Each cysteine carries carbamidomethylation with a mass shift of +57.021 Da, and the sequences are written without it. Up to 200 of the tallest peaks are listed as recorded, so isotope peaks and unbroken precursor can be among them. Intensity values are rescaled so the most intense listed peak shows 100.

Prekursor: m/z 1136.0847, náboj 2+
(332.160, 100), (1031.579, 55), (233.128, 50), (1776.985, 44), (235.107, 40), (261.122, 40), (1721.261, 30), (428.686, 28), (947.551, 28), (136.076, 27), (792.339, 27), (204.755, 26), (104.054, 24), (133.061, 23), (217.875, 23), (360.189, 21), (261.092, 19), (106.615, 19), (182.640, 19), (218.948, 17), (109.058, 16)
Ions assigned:
y(9)	1031.579
y(16)	1776.985
b(2)	235.107
internal PYA	332.160
internal PVY	360.189
immonium M	104.054
immonium Y	136.076
Best hit: FSMEPYALLGMPVYNNLALK
Probability correct: 0.60

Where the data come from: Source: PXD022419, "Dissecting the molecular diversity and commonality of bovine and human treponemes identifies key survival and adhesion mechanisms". Sample conditions: organism: Treponema pedis; material: cell pellet. Proteolysis was carried out with trypsin. Measurements were performed with Q Exactive as the instrument.